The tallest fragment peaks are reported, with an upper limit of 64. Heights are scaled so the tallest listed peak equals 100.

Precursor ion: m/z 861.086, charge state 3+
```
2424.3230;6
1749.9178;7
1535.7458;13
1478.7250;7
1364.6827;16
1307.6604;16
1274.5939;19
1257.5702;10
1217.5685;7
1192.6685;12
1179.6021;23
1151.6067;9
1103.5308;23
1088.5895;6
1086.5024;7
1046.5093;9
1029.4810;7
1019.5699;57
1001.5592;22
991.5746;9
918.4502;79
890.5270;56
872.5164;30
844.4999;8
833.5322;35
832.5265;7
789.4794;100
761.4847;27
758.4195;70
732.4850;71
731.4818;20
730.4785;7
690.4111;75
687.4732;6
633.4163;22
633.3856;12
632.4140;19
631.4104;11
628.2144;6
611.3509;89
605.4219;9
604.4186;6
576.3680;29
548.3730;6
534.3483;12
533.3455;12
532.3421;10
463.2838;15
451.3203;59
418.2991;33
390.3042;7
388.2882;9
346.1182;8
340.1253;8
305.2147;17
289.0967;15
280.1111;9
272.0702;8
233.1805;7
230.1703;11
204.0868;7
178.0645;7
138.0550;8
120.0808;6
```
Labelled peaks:
120.0808,immonium F
289.0967,internal C(+57.02)Q
305.2147,intact tag
346.1182,internal C(+57.02)QG
451.3203,y1+
463.2838,b2+
548.3730,a3+
576.3680,b3+
611.3509,y2+
633.3856,b4+
690.4111,b5+
758.4195,y3+
761.4847,a6+
789.4794,b6+
872.5164,b7-H2O+
890.5270,b7+
918.4502,y4+
991.5746,a8+
1001.5592,b8-H2O+
1019.5699,b8+
1029.4810,y5-NH3+
1046.5093,y5+
1086.5024,y6-NH3+
1103.5308,y6+
1151.6067,a9+
1179.6021,b9+
1217.5685,y7+
1257.5702,y8-NH3+
1274.5939,y8+
1307.6604,b10+
1364.6827,b11+
1478.7250,b12+
1535.7458,b13+
Possible identities:
- (+304.21)-GTLGGVTEC(+57.02)QGNGQC(+57.02)FC(+57.02)K(+304.21) (secure, 99%)
Chemical formula: C94[13C]14H175N27[15N]4O35S3
Theoretical neutral mass: 2580.2380 Da
Cleavages seen: 16 of 17
Species: Rattus norvegicus
Measured neutral mass: 2580.236 Da
Residues the ladder does not order: G1-T2

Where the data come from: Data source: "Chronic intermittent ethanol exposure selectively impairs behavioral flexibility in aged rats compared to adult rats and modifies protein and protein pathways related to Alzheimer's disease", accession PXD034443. Source species: Rattus norvegicus. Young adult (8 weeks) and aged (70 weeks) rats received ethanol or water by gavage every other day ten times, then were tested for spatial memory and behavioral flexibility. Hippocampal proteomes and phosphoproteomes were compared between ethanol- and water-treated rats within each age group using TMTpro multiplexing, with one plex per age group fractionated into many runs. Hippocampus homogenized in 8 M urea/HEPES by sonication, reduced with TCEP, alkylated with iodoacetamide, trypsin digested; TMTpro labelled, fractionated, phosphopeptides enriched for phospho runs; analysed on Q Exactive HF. Conditions of this sample: material: hippocampus; time: young adult (8 weeks old at start); tmt mix: ethanol gavage and water gavage rats; fraction: 3. Peptides were produced with trypsin as the protease. Measured on Q Exactive HF.